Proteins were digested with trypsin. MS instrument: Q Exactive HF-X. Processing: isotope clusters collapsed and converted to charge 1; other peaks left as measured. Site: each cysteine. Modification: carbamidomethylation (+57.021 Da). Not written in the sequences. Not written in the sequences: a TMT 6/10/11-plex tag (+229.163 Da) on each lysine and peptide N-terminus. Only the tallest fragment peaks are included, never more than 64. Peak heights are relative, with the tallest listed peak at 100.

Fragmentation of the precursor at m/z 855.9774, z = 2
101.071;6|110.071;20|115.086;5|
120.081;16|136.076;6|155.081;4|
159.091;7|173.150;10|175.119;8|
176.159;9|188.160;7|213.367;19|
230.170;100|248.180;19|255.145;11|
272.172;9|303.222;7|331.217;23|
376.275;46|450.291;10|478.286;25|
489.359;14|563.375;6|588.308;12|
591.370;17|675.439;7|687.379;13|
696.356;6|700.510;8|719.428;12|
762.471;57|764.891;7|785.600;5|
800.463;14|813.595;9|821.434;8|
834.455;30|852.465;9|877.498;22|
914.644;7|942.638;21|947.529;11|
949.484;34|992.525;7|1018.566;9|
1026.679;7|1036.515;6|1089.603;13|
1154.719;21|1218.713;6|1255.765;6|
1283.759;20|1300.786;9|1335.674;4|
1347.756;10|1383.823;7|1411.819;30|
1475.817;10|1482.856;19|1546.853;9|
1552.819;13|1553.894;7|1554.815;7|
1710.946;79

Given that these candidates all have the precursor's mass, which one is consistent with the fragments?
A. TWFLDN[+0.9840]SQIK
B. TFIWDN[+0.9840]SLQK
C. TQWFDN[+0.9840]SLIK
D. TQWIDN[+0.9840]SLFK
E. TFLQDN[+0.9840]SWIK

E (TFLQDN[+0.9840]SWIK).

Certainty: secure
Fragment ions:
y1 +K: 376.28
y2 +I: 489.36
y3 +W: 675.44
y4 +S: 762.47
y5 +N[+0.9840]: 877.50
y6 +D: 992.53
b1 +T: 331.22
b2 +F: 478.29
b3 +L: 591.37
b4 +Q: 719.43
b5 +D: 834.46
b6 +N[+0.9840]: 949.48
b7 +S: 1036.52
b9 +WI: 1335.67
a1: 303.22
a2: 450.29
a3: 563.38
p: 1710.95
imm Q: 101.07
imm F: 120.08
imm W: 159.09
cleaved tag: 230.17